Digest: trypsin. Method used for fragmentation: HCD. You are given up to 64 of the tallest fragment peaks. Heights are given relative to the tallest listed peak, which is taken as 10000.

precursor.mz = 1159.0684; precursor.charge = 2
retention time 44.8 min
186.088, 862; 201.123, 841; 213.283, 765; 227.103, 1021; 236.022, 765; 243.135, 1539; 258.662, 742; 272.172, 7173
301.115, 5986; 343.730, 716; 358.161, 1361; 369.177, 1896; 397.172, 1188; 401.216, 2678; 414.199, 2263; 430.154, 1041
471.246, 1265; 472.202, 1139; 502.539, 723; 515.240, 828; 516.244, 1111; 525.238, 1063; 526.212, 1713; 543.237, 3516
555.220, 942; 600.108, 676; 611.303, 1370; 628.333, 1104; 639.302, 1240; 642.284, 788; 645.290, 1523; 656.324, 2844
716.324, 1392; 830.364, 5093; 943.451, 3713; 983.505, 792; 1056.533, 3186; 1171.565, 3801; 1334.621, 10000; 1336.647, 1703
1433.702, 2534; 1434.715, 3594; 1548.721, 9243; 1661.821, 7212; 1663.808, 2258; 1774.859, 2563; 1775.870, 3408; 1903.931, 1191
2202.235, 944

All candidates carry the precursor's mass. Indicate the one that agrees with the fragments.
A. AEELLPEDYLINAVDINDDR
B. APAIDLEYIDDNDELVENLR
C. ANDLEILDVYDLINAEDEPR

C fits best.

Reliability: 99%
Ion assignments: 186.088 [b(2)] | 227.103 [int EP] | 243.135 [int LE] | 272.172 [y(2)] | 301.115 [b(3)] | 358.161 [int DLE] | 397.172 [b(4)-NH3] | 401.216 [y(3)] | 414.199 [b(4)] | 471.246 [int DLEI] | 472.202 [int NDLE] | 516.244 [y(4)] | 525.238 [b(5)-H2O] | 526.212 [b(5)-NH3] | 543.237 [b(5)] | 628.333 [a(6)] | 639.302 [b(6)-NH3] | 645.290 [y(5)] | 656.324 [b(6)] | 716.324 [y(6)] | 830.364 [y(7)] | 943.451 [y(8)] | 983.505 [b(9)] | 1056.533 [y(9)] | 1171.565 [y(10)] | 1334.621 [y(11)] | 1433.702 [y(12)] | 1434.715 [y(12) 13C] | 1548.721 [y(13)] | 1661.821 [y(14)] | 1903.931 [y(16)]